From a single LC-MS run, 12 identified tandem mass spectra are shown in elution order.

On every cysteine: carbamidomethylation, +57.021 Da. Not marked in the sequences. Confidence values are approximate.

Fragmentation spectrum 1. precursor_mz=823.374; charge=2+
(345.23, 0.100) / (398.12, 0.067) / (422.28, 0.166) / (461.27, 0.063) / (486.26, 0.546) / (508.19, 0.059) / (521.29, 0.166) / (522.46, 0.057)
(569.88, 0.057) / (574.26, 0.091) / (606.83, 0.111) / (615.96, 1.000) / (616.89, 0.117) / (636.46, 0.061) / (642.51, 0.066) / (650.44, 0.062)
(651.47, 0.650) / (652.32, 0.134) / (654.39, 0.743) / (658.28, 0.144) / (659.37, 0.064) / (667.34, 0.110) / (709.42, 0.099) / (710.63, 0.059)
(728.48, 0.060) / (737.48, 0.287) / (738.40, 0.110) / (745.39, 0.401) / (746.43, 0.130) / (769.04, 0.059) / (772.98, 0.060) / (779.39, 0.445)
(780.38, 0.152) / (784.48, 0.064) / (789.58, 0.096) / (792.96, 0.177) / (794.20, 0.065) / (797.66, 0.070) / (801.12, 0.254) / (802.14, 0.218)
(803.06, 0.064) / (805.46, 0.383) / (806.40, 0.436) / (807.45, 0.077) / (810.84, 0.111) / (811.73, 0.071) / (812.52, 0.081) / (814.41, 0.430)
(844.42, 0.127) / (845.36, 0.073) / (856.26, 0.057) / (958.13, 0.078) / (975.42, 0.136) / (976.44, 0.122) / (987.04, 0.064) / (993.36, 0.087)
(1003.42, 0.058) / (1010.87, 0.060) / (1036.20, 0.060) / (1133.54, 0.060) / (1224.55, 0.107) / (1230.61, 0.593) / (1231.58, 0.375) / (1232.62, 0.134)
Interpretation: TAGDAPGTMVSHVCSR
Conf.: very strong
PTMs: only the fixed ones
From protein: Uncharacterized protein (Tb11.02.2250, Q385V2)
Organism: Trypanosoma brucei
Order taken from the database: G3-D4, G7-T8, C14-R16
Peak identities: {"422.28": "y3+", "521.29": "y4+", "658.28": "y5+", "745.39": "y6+", "844.42": "y7+", "975.42": "y8+", "1133.54": "y10+", "1230.61": "y11+", "615.96": "y11++", "651.47": "y12++", "737.48": "y14++", "772.98": "y15++", "345.23": "b4+", "1224.55": "b13+", "606.83": "y11-H2O++", "398.12": "b5-H2O+", "784.48": "b9-H2O+", "814.41": "parent-H2O++", "522.46": "y4+ iso1", "659.37": "y5+ iso1", "746.43": "y6+ iso1", "845.36": "y7+ iso1", "1231.58": "y11+ iso1"}

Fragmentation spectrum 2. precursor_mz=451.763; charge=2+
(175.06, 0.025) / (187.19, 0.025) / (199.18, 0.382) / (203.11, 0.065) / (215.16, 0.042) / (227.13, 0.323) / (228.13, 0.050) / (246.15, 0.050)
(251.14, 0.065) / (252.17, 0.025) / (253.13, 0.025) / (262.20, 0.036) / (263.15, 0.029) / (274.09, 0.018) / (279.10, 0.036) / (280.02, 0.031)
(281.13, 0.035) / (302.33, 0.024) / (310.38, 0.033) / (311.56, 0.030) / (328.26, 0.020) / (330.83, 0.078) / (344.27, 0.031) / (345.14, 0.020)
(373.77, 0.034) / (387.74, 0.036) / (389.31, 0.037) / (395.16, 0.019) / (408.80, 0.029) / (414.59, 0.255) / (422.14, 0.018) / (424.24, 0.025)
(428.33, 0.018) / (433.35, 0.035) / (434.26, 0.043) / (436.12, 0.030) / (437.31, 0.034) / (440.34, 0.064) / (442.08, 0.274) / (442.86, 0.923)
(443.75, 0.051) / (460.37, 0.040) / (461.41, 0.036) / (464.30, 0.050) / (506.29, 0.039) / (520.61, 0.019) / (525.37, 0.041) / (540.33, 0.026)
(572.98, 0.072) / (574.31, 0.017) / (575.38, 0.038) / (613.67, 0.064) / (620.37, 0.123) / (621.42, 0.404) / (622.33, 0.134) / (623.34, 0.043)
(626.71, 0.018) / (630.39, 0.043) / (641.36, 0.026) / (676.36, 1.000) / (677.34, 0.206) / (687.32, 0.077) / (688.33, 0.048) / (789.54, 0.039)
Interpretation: IITDALEK
Conf.: strong
PTMs: none
From protein: Uncharacterized protein (Tb11.47.0024, Q387C7)
Organism: Trypanosoma brucei
Order taken from the database: L6-K8
Peak identities: {"389.31": "y3+", "460.37": "y4+", "575.38": "y5+", "676.36": "y6+", "789.54": "y7+", "227.13": "b2+", "328.26": "b3+", "199.18": "a2+", "442.86": "parent-H2O++", "677.34": "y6+ iso1"}

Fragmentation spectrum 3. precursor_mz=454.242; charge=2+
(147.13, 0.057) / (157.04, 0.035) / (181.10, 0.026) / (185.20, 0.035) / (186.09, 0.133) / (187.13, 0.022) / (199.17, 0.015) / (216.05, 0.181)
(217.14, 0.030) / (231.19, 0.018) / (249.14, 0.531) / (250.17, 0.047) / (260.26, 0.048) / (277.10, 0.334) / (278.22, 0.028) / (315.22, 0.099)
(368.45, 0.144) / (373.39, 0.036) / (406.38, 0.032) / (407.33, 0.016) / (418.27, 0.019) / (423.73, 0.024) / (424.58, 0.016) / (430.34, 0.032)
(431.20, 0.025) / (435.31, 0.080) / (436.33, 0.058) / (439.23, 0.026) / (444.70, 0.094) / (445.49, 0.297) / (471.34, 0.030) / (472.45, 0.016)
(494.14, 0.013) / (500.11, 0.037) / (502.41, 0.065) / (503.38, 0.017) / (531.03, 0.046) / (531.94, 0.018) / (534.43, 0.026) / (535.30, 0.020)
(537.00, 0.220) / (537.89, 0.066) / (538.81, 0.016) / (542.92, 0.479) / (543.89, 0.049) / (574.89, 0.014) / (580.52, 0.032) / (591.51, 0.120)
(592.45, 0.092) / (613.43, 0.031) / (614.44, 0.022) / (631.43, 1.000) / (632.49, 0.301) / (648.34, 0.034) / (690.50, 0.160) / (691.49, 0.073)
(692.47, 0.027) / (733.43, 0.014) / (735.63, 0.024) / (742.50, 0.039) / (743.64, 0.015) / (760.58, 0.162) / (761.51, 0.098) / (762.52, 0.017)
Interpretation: FEEELLK
Conf.: very strong
PTMs: none
From protein: Uncharacterized protein (Tb05.27M3.100, Q57Z82)
Organism: Trypanosoma brucei
Order taken from the database: none
Peak identities: {"147.13": "y1+", "260.26": "y2+", "373.39": "y3+", "502.41": "y4+", "631.43": "y5+", "760.58": "y6+", "277.10": "b2+", "648.34": "b5+", "613.43": "y5-H2O+", "742.50": "y6-H2O+", "249.14": "a2+", "445.49": "parent-H2O++", "503.38": "y4+ iso1", "632.49": "y5+ iso1", "743.64": "y6-H2O+ iso1"}

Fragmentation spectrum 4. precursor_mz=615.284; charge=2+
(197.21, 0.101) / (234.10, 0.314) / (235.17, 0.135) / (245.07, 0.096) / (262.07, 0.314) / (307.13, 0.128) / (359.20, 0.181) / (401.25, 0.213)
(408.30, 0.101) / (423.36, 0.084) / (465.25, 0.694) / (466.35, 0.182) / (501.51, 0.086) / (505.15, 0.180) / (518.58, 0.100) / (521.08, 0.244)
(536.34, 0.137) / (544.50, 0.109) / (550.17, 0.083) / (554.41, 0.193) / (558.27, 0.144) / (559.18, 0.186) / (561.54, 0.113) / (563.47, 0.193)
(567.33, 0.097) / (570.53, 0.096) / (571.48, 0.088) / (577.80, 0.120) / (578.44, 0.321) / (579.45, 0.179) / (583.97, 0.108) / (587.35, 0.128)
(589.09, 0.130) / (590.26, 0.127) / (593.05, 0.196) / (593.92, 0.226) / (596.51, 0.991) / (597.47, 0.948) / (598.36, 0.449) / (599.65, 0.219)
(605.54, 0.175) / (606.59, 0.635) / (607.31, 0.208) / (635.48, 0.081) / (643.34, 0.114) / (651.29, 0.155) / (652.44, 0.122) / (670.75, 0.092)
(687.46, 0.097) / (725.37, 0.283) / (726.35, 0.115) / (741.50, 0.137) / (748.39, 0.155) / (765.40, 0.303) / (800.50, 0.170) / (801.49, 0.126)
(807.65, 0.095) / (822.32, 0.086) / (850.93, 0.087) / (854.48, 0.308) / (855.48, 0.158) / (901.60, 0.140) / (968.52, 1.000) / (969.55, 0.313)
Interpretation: NFNEFIGTCK
Conf.: very strong
PTMs: only the fixed ones
From protein: FAD/NAD(P)-binding domain-containing protein (Tb07.5F10.130, Q57UR1)
Organism: Trypanosoma brucei
Order taken from the database: C9-K10
Peak identities: {"307.13": "y2+", "408.30": "y3+", "465.25": "y4+", "578.44": "y5+", "725.37": "y6+", "854.48": "y7+", "968.52": "y8+", "558.27": "y9++", "262.07": "b2+", "505.15": "b4+", "765.40": "b6+", "822.32": "b7+", "245.07": "b2-NH3+", "359.20": "b3-NH3+", "748.39": "b6-NH3+", "234.10": "a2+", "606.59": "parent-H2O++", "466.35": "y4+ iso1", "726.35": "y6+ iso1", "855.48": "y7+ iso1", "969.55": "y8+ iso1"}

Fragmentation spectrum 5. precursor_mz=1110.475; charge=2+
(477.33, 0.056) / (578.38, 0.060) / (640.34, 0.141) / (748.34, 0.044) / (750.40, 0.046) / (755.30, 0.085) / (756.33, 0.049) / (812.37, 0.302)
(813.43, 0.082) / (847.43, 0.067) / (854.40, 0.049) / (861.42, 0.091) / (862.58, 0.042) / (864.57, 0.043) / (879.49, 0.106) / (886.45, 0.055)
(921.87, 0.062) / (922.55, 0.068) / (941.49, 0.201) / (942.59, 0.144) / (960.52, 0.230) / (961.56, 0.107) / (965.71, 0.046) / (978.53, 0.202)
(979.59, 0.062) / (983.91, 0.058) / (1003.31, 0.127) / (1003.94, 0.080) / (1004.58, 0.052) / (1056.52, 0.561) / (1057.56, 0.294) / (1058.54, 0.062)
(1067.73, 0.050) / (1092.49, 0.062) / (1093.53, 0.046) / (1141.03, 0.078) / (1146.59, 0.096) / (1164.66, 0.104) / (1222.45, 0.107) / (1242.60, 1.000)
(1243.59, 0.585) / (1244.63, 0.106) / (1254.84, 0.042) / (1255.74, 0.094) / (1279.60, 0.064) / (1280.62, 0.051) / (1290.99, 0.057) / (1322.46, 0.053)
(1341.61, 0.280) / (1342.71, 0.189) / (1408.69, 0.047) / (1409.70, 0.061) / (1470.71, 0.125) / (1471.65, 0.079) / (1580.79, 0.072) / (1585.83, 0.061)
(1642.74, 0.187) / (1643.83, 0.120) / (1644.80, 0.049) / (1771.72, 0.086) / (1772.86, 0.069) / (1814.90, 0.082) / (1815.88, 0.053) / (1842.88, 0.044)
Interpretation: LTYAEGDEVWDEGDYAQMK
Conf.: very strong
PTMs: none
From protein: Fungal lipase-type domain-containing protein (Tb09.211.4580, Q38D50)
Organism: Trypanosoma brucei
Order taken from the database: L1-Y3, Q17-K19
Peak identities: {"477.33": "y4+", "640.34": "y5+", "755.30": "y6+", "812.37": "y7+", "941.49": "y8+", "1056.52": "y9+", "1242.60": "y10+", "1341.61": "y11+", "1470.71": "y12+", "1585.83": "y13+", "1642.74": "y14+", "1771.72": "y15+", "886.45": "y15++", "1842.88": "y16+", "921.87": "y16++", "578.38": "b5+", "750.40": "b7+", "879.49": "b8+", "978.53": "b9+", "1164.66": "b10+", "1279.60": "b11+", "1408.69": "b12+", "1580.79": "b14+", "1814.90": "b16+", "861.42": "b8-H2O+", "960.52": "b9-H2O+", "1146.59": "b10-H2O+", "756.33": "y6+ iso1", "813.43": "y7+ iso1", "862.58": "b8-H2O+ iso1", "942.59": "y8+ iso1", "961.56": "b9-H2O+ iso1", "979.59": "b9+ iso1", "1057.56": "y9+ iso1", "1243.59": "y10+ iso1", "1280.62": "b11+ iso1", "1342.71": "y11+ iso1", "1471.65": "y12+ iso1", "1643.83": "y14+ iso1", "1772.86": "y15+ iso1", "1815.88": "b16+ iso1"}

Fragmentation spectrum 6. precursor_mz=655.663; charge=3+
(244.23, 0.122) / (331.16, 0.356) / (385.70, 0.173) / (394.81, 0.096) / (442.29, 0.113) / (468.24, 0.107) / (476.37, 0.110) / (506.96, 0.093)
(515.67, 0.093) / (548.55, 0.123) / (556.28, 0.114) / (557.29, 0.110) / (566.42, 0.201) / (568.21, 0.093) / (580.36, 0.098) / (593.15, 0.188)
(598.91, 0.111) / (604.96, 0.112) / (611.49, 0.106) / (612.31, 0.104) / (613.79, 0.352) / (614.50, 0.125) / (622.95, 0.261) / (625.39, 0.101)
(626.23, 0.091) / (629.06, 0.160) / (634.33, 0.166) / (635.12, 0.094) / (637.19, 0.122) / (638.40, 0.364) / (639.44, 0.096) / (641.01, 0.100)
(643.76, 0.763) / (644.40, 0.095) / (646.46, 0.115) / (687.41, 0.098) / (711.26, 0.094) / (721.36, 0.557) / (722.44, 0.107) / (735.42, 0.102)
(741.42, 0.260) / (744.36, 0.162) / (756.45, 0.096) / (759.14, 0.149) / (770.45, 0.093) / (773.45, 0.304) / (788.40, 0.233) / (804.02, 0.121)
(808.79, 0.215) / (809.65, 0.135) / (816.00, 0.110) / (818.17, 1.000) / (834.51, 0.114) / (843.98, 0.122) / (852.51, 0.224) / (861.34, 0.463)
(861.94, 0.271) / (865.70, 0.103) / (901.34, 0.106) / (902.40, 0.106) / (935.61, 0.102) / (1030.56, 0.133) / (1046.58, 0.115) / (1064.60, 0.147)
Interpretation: RGDFPNTLETLQDFSPK
Conf.: very strong
PTMs: none
From protein: Pentacotripeptide-repeat region of PRORP domain-containing protein (Tb03.26J7.930, Q580I7)
Organism: Trypanosoma brucei
Order taken from the database: R1-F4, P5-N6, P16-K17
Peak identities: {"244.23": "y2+", "331.16": "y3+", "593.15": "y5+", "721.36": "y6+", "834.51": "y7+", "935.61": "y8+", "468.24": "y8++", "1064.60": "y9+", "476.37": "b4+", "687.41": "b6+", "788.40": "b7+", "394.81": "b7++", "1030.56": "b9+", "566.42": "b10++", "622.95": "b11++", "744.36": "b13++", "818.17": "b14++", "861.34": "b15++", "556.28": "b5-NH3+", "770.45": "b7-H2O+", "613.79": "b11-H2O++", "722.44": "y6+ iso1"}

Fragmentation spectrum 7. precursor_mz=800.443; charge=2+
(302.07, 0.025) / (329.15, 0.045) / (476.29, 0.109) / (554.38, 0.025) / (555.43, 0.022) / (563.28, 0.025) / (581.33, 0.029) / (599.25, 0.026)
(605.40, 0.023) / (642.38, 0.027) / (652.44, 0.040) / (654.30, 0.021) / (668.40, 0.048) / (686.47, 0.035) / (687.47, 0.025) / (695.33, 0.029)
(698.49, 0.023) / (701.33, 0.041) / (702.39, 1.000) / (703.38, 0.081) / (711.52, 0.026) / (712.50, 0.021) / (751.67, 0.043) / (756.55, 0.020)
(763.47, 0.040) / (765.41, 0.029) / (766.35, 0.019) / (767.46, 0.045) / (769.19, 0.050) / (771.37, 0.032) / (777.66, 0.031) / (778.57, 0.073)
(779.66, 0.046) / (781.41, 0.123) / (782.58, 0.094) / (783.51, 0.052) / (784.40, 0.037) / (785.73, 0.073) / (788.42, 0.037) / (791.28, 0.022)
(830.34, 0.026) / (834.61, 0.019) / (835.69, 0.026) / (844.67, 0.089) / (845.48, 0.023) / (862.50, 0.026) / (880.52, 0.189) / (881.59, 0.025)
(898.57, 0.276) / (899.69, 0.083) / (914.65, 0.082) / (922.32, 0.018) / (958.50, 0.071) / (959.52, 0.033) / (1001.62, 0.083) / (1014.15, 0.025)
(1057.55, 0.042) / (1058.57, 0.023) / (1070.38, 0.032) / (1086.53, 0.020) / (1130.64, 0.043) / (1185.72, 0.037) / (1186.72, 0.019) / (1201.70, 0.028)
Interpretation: LLTAAESLVPEFGPR
Conf.: very strong
PTMs: none
From protein: Uncharacterized protein (Tb05.45E22.690, Q57Z13)
Organism: Trypanosoma brucei
Order taken from the database: L1-A4, L8-V9, G13-R15
Peak identities: {"329.15": "y3+", "476.29": "y4+", "605.40": "y5+", "702.39": "y6+", "914.65": "y8+", "1001.62": "y9+", "1130.64": "y10+", "1201.70": "y11+", "686.47": "b7+", "898.57": "b9+", "581.33": "b6-H2O+", "668.40": "b7-H2O+", "781.41": "b8-H2O+", "880.52": "b9-H2O+", "703.38": "y6+ iso1", "881.59": "b9-H2O+ iso1", "899.69": "b9+ iso1"}

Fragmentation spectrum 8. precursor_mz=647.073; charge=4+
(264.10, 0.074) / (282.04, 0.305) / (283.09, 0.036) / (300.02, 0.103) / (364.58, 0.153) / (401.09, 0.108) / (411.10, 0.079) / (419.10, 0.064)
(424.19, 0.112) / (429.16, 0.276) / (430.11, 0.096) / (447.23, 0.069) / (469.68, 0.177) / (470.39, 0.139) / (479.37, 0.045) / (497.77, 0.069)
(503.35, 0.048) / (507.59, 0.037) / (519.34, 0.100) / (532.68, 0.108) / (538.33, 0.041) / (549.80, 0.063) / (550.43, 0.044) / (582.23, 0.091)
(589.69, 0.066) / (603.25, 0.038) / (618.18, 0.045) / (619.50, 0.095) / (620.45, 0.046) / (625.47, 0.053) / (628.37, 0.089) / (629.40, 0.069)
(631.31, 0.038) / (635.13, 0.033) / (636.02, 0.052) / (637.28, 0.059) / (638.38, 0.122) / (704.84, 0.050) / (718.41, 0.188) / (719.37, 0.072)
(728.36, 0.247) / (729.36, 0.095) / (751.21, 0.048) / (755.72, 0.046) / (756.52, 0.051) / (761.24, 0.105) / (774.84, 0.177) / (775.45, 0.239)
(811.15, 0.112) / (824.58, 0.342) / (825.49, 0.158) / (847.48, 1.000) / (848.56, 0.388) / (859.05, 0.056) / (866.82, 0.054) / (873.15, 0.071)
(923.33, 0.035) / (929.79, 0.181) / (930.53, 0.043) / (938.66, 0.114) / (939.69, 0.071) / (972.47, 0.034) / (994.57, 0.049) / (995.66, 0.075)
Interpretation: AGDEGERLEYEWIVPLPQQAER
Conf.: strong
PTMs: none
From protein: RESC1/2 CYTH-like domain-containing protein (28H13.250, Q586X1)
Organism: Trypanosoma brucei
Order taken from the database: A1-E11, Q19-R22
Peak identities: {"503.35": "y4+", "631.31": "y5+", "728.36": "y6+", "938.66": "y8+", "469.68": "y8++", "519.34": "y9++", "625.47": "b11++", "718.41": "b12++", "774.84": "b13++", "824.58": "b14++", "873.15": "b15++", "929.79": "b16++", "729.36": "y6+ iso1", "939.69": "y8+ iso1"}

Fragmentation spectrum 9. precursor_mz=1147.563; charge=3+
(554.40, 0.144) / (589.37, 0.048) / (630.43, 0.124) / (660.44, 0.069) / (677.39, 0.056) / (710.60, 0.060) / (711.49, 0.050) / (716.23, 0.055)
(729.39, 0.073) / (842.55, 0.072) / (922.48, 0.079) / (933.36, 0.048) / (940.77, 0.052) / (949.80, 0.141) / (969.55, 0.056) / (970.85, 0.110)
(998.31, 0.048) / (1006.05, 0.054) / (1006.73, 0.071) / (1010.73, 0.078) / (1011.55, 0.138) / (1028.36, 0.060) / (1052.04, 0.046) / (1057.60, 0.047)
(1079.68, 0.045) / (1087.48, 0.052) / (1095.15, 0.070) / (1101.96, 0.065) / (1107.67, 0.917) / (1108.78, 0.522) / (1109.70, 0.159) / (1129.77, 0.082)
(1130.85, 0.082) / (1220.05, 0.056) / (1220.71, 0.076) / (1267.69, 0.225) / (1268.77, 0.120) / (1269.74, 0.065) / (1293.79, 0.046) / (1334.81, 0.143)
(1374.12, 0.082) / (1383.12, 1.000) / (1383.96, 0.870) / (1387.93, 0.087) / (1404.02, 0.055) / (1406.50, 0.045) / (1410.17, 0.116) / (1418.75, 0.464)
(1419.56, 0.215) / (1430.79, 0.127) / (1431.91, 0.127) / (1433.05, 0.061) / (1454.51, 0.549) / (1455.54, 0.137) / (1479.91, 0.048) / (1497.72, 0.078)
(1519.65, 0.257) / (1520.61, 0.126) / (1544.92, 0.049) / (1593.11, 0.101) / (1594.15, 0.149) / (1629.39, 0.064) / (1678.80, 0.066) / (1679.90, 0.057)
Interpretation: NAAFMAAPGTAHVFPDDLALYCPPALVGSSHSR
Conf.: strong
PTMs: only the fixed ones
From protein: ADP-ribosylglycohydrolase (Tb11.01.3710, Q382Z4)
Organism: Trypanosoma brucei
Order taken from the database: N1-A3, M5-A7, P8-V13, P15-A19, P24-A25, G28-R33
Peak identities: {"630.43": "y6+", "729.39": "y7+", "842.55": "y8+", "1010.73": "y10+", "1107.67": "y11+", "554.40": "y11++", "1267.69": "y12+", "1430.79": "y13+", "1028.36": "y19++", "1101.96": "y20++", "1383.12": "y26++", "1519.65": "y29++", "1593.11": "y30++", "677.39": "b7+", "949.80": "b19++", "1006.05": "b20++", "1406.50": "b27++", "589.37": "b6-NH3+", "660.44": "b7-NH3+", "970.85": "y18-H2O++ or y18-NH3++", "1108.78": "y11+ iso1", "1268.77": "y12+ iso1", "1431.91": "y13+ iso1"}

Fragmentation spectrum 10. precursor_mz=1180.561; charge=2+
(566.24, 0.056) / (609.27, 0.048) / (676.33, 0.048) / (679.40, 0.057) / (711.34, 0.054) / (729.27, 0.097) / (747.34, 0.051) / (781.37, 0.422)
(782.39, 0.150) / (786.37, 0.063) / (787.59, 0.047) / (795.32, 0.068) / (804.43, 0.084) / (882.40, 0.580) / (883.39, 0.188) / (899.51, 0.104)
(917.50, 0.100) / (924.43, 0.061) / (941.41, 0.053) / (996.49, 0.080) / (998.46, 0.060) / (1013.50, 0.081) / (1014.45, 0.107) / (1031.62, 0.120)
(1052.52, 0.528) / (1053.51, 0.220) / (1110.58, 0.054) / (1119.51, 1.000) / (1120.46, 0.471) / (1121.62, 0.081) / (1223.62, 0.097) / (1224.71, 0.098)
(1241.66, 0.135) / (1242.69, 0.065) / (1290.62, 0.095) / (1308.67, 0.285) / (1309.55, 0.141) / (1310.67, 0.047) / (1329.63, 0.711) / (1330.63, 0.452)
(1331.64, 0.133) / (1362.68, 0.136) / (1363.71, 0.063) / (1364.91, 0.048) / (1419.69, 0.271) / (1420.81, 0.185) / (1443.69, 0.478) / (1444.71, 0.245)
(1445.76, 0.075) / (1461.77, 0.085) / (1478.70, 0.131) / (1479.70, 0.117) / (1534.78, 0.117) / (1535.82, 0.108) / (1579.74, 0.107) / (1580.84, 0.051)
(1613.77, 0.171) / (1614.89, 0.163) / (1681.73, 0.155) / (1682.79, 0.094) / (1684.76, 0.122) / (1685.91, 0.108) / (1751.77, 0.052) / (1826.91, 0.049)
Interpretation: SMDSIAAAGLNPIPVQWSEMDK
Conf.: strong
PTMs: none
From protein: RNA-editing substrate-binding complex 5 protein domain-containing protein (Tb10.389.1910, Q389F5)
Organism: Trypanosoma brucei
Order taken from the database: S1-I5, P12-I13, P14-Q16, S18-K22
Peak identities: {"609.27": "y5+", "795.32": "y6+", "1119.51": "y9+", "1329.63": "y11+", "1443.69": "y12+", "1613.77": "y14+", "1684.76": "y15+", "1826.91": "y17+", "676.33": "b7+", "747.34": "b8+", "804.43": "b9+", "917.50": "b10+", "1031.62": "b11+", "1241.66": "b13+", "1751.77": "b17+", "729.27": "b8-H2O+", "786.37": "b9-H2O+", "899.51": "b10-H2O+", "1013.50": "b11-H2O+", "1014.45": "b11-NH3+", "1110.58": "b12-H2O+", "1223.62": "b13-H2O+", "1419.69": "b15-H2O+", "1120.46": "y9+ iso1", "1242.69": "b13+ iso1", "1330.63": "y11+ iso1", "1420.81": "b15-H2O+ iso1", "1444.71": "y12+ iso1", "1614.89": "y14+ iso1", "1685.91": "y15+ iso1"}

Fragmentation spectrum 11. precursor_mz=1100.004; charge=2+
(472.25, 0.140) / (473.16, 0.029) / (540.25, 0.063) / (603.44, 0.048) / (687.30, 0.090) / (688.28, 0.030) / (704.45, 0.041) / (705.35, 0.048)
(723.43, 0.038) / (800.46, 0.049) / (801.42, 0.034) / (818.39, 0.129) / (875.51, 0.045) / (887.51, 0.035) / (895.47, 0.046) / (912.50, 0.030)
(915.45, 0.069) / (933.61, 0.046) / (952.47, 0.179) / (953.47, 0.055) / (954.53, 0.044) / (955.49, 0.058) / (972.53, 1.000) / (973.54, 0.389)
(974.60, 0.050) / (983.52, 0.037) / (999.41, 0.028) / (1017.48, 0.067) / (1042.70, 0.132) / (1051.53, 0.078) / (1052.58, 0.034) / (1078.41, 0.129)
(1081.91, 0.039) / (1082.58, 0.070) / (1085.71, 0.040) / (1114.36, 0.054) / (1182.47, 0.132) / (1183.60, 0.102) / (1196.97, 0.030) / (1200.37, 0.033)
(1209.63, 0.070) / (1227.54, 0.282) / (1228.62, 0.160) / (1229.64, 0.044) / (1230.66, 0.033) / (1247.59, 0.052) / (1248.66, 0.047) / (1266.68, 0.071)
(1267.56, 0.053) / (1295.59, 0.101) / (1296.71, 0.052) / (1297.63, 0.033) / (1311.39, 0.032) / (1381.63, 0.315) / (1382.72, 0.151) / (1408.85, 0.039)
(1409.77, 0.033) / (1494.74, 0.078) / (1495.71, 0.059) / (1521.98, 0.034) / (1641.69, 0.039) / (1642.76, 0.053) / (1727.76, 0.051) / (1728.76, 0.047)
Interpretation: EGEELFIDYMPGNTMPLSR
Conf.: very strong
PTMs: none
From protein: SET domain-containing protein (Tb03.27F10.740, Q57WV8)
Organism: Trypanosoma brucei
Order taken from the database: E1-F6, Y9-M10, G12-N13, P16-R19
Peak identities: {"472.25": "y4+", "603.44": "y5+", "704.45": "y6+", "875.51": "y8+", "972.53": "y9+", "1266.68": "y11+", "1381.63": "y12+", "1494.74": "y13+", "705.35": "b6+", "1227.54": "b10+", "1495.71": "b13+", "1727.76": "b15+", "955.49": "y9-NH3+", "540.25": "b5-H2O+", "687.30": "b6-H2O+", "915.45": "b8-H2O+", "1078.41": "b9-H2O+", "1209.63": "b10-H2O+", "818.39": "b7+ or y7+", "473.16": "y4+ iso1", "973.54": "y9+ iso1", "1228.62": "b10+ iso1", "1267.56": "y11+ iso1", "1382.72": "y12+ iso1", "1728.76": "b15+ iso1"}

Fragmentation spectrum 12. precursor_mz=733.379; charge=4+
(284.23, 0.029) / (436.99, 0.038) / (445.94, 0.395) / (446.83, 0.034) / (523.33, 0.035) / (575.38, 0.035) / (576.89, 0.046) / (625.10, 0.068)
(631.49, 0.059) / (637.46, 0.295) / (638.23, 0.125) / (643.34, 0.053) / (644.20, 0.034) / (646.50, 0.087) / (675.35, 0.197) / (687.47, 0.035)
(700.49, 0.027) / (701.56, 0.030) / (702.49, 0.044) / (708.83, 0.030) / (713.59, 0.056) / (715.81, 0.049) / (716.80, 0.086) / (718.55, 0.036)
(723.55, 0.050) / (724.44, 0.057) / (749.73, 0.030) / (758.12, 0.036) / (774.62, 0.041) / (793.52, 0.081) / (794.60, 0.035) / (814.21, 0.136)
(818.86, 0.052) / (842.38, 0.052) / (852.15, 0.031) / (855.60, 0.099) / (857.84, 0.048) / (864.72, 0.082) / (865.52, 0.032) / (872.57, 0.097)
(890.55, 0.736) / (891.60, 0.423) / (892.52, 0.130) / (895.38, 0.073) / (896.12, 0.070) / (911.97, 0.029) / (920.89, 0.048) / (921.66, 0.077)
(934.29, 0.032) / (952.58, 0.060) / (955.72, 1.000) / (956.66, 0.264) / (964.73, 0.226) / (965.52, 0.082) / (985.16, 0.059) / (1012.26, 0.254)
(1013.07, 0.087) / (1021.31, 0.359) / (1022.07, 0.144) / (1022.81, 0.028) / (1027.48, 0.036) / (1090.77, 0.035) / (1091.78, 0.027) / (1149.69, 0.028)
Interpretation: GM[Oxidation]QHSDLAYLDHLETLSLPFSVVLTK
Conf.: very strong
PTMs: oxidation on M2
From protein: G domain-containing protein (Tb08.26A17.870, Q57XB3)
Organism: Trypanosoma brucei
Order taken from the database: G1-E14, S21-K26
Peak identities: {"646.50": "y6+", "793.52": "y7+", "890.55": "y8+", "445.94": "y8++", "1090.77": "y10+", "814.21": "b14++", "864.72": "b15++", "964.73": "b17++", "1021.31": "b18++", "872.57": "y8-H2O+", "855.60": "b15-H2O++", "955.72": "b17-H2O++", "1012.26": "b18-H2O++", "794.60": "y7+ iso1", "891.60": "y8+ iso1", "1091.78": "y10+ iso1"}

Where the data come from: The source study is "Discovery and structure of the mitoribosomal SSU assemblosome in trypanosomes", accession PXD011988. The sample was prepared from Trypanosoma brucei brucei TREU927. Reduction (TCEP), alkylation (iodoacetamide), Lys-C and trypsin digestion, Sep-Pak tC18 cleanup; LC-MS/MS on LTQ Orbitrap Elite, 120,000 resolution MS1, ion trap fragmentation. Recorded for this sample: strain: TREU927; material: affinity-purified mitoribosomal small subunit assembly intermediate. Digestion: trypsin. Analysis was carried out on LTQ Orbitrap Elite. Low-resolution MS/MS; allow 0.5 m/z on fragment masses.